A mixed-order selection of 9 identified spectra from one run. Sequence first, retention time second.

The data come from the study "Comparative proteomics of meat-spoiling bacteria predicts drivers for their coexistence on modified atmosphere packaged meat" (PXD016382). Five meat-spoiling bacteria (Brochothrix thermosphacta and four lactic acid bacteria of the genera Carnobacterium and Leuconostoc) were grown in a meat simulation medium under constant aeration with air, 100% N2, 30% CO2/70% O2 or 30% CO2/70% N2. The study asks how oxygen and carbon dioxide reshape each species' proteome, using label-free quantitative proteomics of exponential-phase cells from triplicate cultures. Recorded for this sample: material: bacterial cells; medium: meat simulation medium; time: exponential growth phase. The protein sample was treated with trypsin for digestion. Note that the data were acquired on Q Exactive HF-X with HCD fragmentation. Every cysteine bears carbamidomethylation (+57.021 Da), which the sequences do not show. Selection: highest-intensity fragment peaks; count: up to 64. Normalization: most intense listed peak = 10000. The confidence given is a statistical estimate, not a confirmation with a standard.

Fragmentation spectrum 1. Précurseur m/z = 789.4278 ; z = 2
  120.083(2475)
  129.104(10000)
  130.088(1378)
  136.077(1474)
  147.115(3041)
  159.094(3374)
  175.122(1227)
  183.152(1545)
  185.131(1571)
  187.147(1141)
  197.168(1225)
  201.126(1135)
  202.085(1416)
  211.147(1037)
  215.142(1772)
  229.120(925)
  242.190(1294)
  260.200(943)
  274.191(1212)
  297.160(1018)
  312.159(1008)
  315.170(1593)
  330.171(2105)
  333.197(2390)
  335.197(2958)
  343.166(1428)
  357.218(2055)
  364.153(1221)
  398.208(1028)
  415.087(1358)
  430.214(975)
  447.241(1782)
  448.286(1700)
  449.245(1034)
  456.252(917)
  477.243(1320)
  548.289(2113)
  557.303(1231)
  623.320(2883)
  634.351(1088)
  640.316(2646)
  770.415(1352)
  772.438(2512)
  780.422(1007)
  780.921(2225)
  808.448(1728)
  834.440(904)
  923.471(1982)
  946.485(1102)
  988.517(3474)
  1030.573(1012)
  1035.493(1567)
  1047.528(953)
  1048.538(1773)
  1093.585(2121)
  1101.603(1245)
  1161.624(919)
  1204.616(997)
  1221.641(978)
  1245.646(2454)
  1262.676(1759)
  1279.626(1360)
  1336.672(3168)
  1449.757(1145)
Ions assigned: {"y1 +K": 147.115, "y2 +W": 333.197, "y3 +N": 447.241, "y4 +T": 548.289, "y6 +FL": 808.448, "y7 +D": 923.471, "y9 +GI": 1093.585, "y10 +Q": 1221.641, "y11 +D": 1336.672, "y12 +I": 1449.757, "b2 +KI": 242.190, "b3 +D": 357.218, "b7": 770.415, "b9 +FL": 1030.573, "y1-H2O": 129.104, "y1-NH3": 130.088, "y3-NH3": 430.214, "y10-NH3": 1204.616, "b10-H2O^2+": 557.303, "prec-H2O^2+": 780.422, "prec-NH3^2+": 780.921, "int. LT-CO": 187.147, "int. ID-CO": 201.126, "int. LT": 215.142, "int. ID": 229.120, "int. DFLT": 477.243, "immonium F": 120.083, "immonium W": 159.094}
Peptide matches:
1. KIDQGIDFLTNWK (0.99)
RT: 55.0 min

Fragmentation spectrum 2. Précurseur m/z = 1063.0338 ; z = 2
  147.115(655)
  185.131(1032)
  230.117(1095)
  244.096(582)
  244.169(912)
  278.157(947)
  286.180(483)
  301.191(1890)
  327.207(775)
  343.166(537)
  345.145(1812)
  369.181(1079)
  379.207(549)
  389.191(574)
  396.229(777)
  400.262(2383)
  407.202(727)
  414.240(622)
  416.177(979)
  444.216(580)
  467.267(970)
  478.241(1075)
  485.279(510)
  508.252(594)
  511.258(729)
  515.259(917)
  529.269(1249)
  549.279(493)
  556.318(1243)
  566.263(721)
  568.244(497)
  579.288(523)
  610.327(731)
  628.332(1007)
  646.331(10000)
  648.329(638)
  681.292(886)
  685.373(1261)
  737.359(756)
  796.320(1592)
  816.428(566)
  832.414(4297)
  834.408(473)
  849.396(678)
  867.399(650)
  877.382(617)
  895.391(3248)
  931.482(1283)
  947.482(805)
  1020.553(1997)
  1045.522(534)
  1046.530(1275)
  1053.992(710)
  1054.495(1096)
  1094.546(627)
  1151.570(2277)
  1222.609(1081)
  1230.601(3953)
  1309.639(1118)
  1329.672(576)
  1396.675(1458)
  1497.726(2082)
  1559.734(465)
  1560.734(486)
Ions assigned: {"y1 +K": 147.115, "y2 +M": 278.157, "y3 +E": 407.202, "y4 +A": 478.241, "y5 +A": 549.279, "y6 +P": 646.331, "y7 +W": 832.414, "y8 +V": 931.482, "y9 +Y": 1094.546, "y10 +G": 1151.570, "y11 +A": 1222.609, "y12 +S": 1309.639, "y13 +S": 1396.675, "y14 +T": 1497.726, "b2 +IA": 185.131, "b3 +T": 286.180, "b4 +Q": 414.240, "b5 +D": 529.269, "b6 +V": 628.332, "b8 +TS": 816.428, "y3-H2O": 389.191, "b4-H2O": 396.229, "b5-H2O": 511.258, "b6-H2O": 610.327, "int. TQ": 230.117, "int. QD": 244.096, "int. QDV": 343.166, "int. TQD": 345.145, "int. PAAE": 369.181, "int. TQDV": 444.216}
Peptide matches:
1. IATQDVTSSAGYVWPAAEMK (0.99)
RT: 52.7 min

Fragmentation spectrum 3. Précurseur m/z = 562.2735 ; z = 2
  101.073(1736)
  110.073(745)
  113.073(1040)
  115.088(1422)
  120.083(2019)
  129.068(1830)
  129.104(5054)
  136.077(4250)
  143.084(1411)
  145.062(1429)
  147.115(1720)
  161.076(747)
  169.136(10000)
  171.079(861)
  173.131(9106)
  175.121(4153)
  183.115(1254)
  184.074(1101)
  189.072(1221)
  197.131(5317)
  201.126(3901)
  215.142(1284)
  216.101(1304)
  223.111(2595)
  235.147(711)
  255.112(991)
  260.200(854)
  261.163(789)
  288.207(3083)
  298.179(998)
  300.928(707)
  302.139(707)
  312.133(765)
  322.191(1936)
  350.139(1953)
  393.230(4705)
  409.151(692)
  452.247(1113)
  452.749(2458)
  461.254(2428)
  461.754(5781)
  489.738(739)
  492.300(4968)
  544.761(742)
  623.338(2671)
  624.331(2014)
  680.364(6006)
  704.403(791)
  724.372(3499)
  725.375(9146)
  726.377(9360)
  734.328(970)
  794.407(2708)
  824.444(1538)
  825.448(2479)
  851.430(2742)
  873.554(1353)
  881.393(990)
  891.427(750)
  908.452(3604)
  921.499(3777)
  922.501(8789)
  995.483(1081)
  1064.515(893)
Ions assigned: {"y1 +R": 175.121, "y2 +F": 322.191, "y3 +A": 393.230, "y4 +V": 492.300, "y5 +M": 623.338, "y6 +G": 680.364, "y7 +N": 794.407, "y8 +G": 851.430, "y9 +G": 908.452, "y10 +S": 995.483, "b2 +AG": 129.068, "b3 +S": 216.101, "y9-NH3": 891.427, "y10-NH3^2+": 489.738, "b4-H2O": 255.112, "b5-H2O": 312.133, "a2": 101.073, "immonium F": 120.083}
Peptide matches:
1. AGSGGNGMVAFR (0.90)
RT: 38.3 min

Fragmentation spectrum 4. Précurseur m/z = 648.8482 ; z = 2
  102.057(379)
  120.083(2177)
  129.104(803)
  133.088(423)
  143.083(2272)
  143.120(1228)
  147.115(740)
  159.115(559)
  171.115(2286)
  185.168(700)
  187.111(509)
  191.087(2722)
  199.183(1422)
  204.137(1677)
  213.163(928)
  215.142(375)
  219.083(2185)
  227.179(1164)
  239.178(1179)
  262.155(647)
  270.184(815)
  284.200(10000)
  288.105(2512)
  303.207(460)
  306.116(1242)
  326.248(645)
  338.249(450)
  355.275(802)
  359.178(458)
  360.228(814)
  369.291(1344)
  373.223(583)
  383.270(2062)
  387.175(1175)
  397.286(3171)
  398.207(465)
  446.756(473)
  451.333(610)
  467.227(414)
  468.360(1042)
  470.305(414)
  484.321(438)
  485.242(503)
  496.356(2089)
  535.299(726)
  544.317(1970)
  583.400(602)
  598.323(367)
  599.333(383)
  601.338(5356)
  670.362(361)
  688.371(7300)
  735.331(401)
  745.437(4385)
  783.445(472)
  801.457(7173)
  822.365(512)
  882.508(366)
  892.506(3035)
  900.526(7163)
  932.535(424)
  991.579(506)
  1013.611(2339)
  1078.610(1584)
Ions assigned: {"y1 +K": 147.115, "y5": 535.299, "y7 +PI": 745.437, "y7^2+": 373.223, "y8 +F": 892.506, "y8^2+": 446.756, "y9 +V": 991.579, "y10 +S": 1078.610, "b2 +SM": 219.083, "b3 +S": 306.116, "y1-H2O": 129.104, "b3-H2O": 288.105, "b4-H2O": 387.175, "a2": 191.087, "int. PIGTVM": 599.333, "immonium F": 120.083}
Peptide matches:
1. SMSVFPIGTVMK (0.99)
Another precursor seems to contribute: GLLIVLSGPSGVGK, 2+, precursor 648.91. Ions: b2 171.115, y2 204.137, b3 284.200, y3 303.207, y4 360.228, b4 397.286, b5 496.356, y6 544.317, y7 601.338, y8 688.371, y9 801.457, y10 900.526, y11 1013.611
RT: 56.7 min

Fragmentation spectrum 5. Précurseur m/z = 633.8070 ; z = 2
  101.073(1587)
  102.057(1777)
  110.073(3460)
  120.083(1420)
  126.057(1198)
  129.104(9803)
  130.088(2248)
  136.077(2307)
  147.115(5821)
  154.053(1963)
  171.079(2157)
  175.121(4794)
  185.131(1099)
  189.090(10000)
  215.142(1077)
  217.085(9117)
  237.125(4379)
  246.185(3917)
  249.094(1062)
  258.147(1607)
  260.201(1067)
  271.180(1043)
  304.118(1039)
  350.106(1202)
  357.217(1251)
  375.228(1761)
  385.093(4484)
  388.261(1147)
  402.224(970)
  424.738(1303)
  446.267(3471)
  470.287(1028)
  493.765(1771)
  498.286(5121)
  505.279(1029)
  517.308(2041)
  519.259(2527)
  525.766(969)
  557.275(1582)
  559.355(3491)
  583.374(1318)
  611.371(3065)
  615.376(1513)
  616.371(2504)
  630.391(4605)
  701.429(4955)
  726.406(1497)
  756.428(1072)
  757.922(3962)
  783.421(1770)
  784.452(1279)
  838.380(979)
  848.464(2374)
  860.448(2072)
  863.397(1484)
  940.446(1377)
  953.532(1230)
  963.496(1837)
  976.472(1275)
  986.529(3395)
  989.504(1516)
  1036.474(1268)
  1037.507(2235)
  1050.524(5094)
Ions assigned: {"y1 +K": 147.115, "y2 +V": 246.185, "y3 +E": 375.228, "y4 +A": 446.267, "y5 +L": 559.355, "y6 +A": 630.391, "y7 +A": 701.429, "y8 +M(ox)": 848.464, "y8^2+": 424.738, "y9 +D": 963.496, "y10 +S": 1050.524, "y10^2+": 525.766, "b2 +SE": 217.085, "b3 +S": 304.118, "y1-H2O": 129.104, "y1-NH3": 130.088, "y3-H2O": 357.217, "y10-CH4SO": 986.529, "y10-CH4SO^2+": 493.765, "a2": 189.090, "int. SDM(ox)": 350.106, "immonium E": 102.057}
Peptide matches:
1. SESDM(ox)AALAEVK (0.99)
RT: 35.7 min

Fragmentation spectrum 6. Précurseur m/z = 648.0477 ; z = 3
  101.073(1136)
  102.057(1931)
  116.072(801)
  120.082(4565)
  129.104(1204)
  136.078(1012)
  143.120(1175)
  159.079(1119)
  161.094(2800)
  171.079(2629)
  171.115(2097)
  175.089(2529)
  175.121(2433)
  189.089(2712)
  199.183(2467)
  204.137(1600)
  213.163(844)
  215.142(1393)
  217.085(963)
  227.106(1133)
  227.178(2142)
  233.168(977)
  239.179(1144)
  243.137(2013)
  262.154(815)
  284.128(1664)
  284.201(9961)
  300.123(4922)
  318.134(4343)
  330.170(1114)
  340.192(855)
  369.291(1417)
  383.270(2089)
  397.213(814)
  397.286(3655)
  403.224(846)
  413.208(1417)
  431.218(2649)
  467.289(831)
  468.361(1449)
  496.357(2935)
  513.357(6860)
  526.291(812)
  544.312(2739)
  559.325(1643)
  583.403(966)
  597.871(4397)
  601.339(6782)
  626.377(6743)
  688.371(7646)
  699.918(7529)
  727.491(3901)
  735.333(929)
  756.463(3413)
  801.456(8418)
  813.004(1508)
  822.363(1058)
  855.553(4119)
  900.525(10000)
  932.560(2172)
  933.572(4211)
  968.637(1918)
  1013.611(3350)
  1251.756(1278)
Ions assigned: {"y1 +R": 175.121, "y4 +PLK": 513.357, "y6 +TI": 727.491, "y7 +Q": 855.553, "y8 +L": 968.637, "y10^2+ +PE": 597.871, "y11 +G": 1251.756, "y11^2+": 626.377, "y12^2+ +F": 699.918, "y13^2+ +L": 756.463, "y14^2+ +L": 813.004, "b2 +TS": 189.089, "b3 +E": 318.134, "b4 +L": 431.218, "b2-H2O": 171.079, "b3-H2O": 300.123, "b4-H2O": 413.208, "b5-H2O": 526.291, "a2": 161.094, "a4": 403.224, "int. LL-CO": 199.183, "int. TI": 215.142, "int. SE": 217.085, "int. PE": 227.106, "int. LL": 227.178, "int. EL": 243.137, "int. GPE": 284.128, "int. SEL": 330.170, "int. PEL": 340.192, "int. GPEL": 397.213, "immonium Q": 101.073, "immonium E": 102.057, "immonium F": 120.082}
Peptide matches:
1. TSELLFGPELQTIPLKR (0.99)
Another precursor seems to contribute: GLLIVLSGPSGVGK, 2+, precursor 648.91. Ions: b2 171.115, y2 204.137, b3 284.201, b4 397.286, b5 496.357, y6 544.312, y7 601.339, y8 688.371, y9 801.456, y10 900.525, y11 1013.611
RT: 56.5 min

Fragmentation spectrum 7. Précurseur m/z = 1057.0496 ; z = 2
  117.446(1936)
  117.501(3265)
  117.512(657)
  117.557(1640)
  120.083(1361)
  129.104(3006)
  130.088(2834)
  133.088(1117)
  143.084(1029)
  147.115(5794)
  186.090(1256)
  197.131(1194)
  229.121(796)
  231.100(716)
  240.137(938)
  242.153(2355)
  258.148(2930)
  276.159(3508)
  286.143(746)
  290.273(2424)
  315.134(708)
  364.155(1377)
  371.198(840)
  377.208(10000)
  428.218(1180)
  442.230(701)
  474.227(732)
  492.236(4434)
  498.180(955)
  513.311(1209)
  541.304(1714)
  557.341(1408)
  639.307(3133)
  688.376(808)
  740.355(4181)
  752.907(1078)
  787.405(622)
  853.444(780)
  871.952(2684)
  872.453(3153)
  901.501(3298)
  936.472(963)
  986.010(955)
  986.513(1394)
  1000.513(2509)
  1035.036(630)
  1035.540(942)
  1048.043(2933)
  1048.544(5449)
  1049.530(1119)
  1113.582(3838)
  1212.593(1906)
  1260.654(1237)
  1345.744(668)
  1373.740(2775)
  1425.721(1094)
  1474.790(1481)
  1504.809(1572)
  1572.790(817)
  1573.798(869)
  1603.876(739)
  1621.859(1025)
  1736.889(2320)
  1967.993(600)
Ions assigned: {"y1 +K": 147.115, "y2 +E": 276.159, "y3 +T": 377.208, "y4 +D": 492.236, "y5 +F": 639.307, "y6 +T": 740.355, "y7 +I": 853.444, "y8 +F": 1000.513, "y10 +PD": 1212.593, "y12 +GR": 1425.721, "y13 +F": 1572.790, "y15^2+ +GL": 871.952, "y16^2+ +E": 936.472, "y17^2+ +V": 986.010, "b2 +AA": 143.084, "b3 +V": 242.153, "b4 +E": 371.198, "b5 +G": 428.218, "b6 +L": 541.304, "b7 +F": 688.376, "b9 +GR": 901.501, "b11 +PD": 1113.582, "b12 +F": 1260.654, "b13 +I": 1373.740, "b14 +T": 1474.790, "b15 +F": 1621.859, "b16 +D": 1736.889, "y1-H2O": 129.104, "y1-NH3": 130.088, "y2-H2O": 258.148, "y4-H2O": 474.227, "a6": 513.311, "a13": 1345.744, "prec-H2O^2+": 1048.043, "int. VE": 229.121, "int. TE": 231.100, "int. VEG": 286.143, "int. TFD": 364.155, "immonium F": 120.083, "y15^2+ iso1": 872.453, "y17^2+ iso1": 986.513, "prec-H2O^2+ iso1": 1048.544, "y13 iso1": 1573.798}
Peptide matches:
1. AAVEGLFGRPDFITFDTEK (0.99)
Another precursor seems to contribute: NAEEANANAIEGGILVVPTTDKEYLPAIEK, 3+, precursor 1057.23. Ions: b2 186.090, b3 315.134, y5 557.341, y13 1504.809, y14 1603.876
RT: 57.3 min

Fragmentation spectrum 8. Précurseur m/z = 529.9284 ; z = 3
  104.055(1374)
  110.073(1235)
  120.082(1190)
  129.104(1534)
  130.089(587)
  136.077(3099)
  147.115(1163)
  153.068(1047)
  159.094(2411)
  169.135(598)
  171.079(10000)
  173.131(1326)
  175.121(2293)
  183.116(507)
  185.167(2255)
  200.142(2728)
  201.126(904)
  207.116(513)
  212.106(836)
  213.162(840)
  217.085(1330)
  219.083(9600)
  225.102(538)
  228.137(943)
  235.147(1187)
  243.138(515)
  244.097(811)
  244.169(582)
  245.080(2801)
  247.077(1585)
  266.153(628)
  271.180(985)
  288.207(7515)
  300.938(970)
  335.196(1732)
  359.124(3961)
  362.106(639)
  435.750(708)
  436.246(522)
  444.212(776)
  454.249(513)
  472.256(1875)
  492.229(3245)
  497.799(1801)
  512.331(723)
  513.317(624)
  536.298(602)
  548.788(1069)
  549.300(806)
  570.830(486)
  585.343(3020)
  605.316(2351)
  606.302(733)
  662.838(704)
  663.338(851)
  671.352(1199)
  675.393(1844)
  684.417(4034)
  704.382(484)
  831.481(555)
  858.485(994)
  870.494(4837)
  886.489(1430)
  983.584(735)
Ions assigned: {"y1 +K": 147.115, "y3 +ST": 335.196, "y4 +H": 472.256, "y5 +I": 585.343, "y6 +V": 684.417, "y7 +W": 870.494, "y7^2+": 435.750, "y8 +I": 983.584, "y11^2+ +DEN": 671.352, "b2 +DM": 247.077, "b3 +D": 362.106, "y1-H2O": 129.104, "y1-NH3": 130.089, "y3-H2O^2+": 159.094, "y4-H2O": 454.249, "y11-NH3^2+": 662.838, "a2": 219.083, "int. DEN": 359.124, "int. IWVI": 512.331, "immonium M": 104.055, "immonium H": 110.073, "y11-NH3^2+ iso1": 663.338}
Peptide matches:
1. DMDENIWVIHSTK (0.99)
RT: 49.3 min

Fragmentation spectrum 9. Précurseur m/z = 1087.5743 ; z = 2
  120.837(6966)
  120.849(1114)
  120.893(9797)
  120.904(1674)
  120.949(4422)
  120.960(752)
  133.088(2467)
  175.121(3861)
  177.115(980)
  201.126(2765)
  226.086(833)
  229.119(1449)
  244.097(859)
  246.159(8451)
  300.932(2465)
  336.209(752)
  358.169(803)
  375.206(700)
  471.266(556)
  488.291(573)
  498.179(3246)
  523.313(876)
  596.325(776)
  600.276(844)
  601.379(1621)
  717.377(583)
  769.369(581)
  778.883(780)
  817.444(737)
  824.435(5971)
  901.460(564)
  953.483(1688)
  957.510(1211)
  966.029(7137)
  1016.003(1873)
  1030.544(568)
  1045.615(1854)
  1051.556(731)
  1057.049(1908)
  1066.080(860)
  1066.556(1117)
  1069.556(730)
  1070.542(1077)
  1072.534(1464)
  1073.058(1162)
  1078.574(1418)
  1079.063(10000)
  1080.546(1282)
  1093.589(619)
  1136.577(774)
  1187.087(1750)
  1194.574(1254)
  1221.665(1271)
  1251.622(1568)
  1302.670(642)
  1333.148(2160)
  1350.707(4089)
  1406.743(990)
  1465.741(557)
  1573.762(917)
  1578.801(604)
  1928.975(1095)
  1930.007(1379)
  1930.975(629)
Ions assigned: {"y1 +R": 175.121, "y2 +A": 246.159, "y3 +E": 375.206, "y4 +I": 488.291, "y5 +I": 601.379, "y7 +SE": 817.444, "y9 +YL": 1093.589, "y10 +Q": 1221.665, "y11 +E": 1350.707, "y12 +D": 1465.741, "y13 +I": 1578.801, "y16^2+ +PVR": 966.029, "y17^2+ +E": 1030.544, "b2 +NE": 244.097, "b5 +PVR": 596.325, "b7 +ID": 824.435, "b8 +E": 953.483, "b13": 1573.762, "b16 +IIE": 1928.975, "y3-NH3": 358.169, "y4-NH3": 471.266, "y16-NH3^2+": 957.510, "b2-H2O": 226.086, "b13-NH3^2+": 778.883, "prec-H2O^2+": 1078.574, "prec-NH3^2+": 1079.063, "int. LS": 201.126}
Peptide matches:
1. NEPVRIDEQYLSEIIEAR (0.99)
RT: 57.4 min